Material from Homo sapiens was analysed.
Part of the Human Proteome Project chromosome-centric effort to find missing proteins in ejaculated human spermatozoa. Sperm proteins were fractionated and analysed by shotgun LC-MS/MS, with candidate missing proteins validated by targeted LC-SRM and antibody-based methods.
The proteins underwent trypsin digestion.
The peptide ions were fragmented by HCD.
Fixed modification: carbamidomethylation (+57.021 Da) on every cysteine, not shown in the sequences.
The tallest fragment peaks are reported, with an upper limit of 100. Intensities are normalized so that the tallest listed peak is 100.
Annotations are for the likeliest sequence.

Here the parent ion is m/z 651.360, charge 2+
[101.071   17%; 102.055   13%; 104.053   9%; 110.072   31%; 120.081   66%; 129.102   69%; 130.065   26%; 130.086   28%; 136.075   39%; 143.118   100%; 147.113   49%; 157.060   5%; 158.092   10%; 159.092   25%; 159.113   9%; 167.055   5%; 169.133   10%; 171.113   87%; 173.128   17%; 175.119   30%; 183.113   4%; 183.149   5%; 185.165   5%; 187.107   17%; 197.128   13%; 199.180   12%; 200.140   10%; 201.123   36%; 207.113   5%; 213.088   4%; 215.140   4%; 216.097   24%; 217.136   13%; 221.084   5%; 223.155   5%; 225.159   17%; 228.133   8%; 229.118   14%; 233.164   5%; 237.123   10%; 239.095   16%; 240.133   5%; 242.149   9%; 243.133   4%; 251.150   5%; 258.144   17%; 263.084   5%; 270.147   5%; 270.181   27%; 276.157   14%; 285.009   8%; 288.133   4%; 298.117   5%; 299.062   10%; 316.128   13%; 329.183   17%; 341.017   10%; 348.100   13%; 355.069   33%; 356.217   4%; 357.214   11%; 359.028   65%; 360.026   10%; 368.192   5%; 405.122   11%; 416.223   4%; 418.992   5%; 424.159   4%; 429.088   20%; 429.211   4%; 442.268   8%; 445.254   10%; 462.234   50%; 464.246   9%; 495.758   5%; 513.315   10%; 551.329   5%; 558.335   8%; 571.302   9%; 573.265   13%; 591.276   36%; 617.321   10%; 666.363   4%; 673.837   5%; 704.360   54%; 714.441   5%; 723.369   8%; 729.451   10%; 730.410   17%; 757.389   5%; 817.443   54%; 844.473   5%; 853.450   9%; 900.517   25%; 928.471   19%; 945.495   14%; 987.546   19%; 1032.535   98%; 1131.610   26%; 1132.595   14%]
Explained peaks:
* 147.113 = y1
* 276.157 = y2
* 462.234 = y3
* 591.276 = y4
* 704.360 = y5
* 817.443 = y6
* 945.495 = y7
* 1032.535 = y8
* 1131.610 = y9
* 171.113 = b2
* 270.181 = b3
* 357.214 = b4
* 129.102 = y1-H2O
* 130.086 = y1-NH3
* 258.144 = y2-H2O
* 573.265 = y4-H2O
* 928.471 = y7-NH3
* 464.246 = y7-H2O 2+
* 143.118 = a2
* 159.113 = internal VS-CO
* 187.107 = internal VS
* 215.140 = internal LE-CO
* 216.097 = internal SQ
* 242.149 = internal QL
* 243.133 = internal LE
* 288.133 = internal EW-CO
* 298.117 = internal EW-H2O
* 316.128 = internal EW
* 329.183 = internal SQL
* 356.217 = internal LLE
* 429.211 = internal LEW
* 442.268 = internal SQLL
* 101.071 = immonium Q
* 102.055 = immonium E
* 159.092 = immonium W
Potential peptides:
- GLVSQLLEWEK 0.99
Formula: C60H96N14O18
Bonds covered: 9 of 10
Source protein: Serine/threonine/tyrosine-interacting-like protein 1 (STYXL1, Q9Y6J8)
Position in protein: 288-298
Taxon: Homo sapiens
Residues whose order the peaks leave open: G1-L2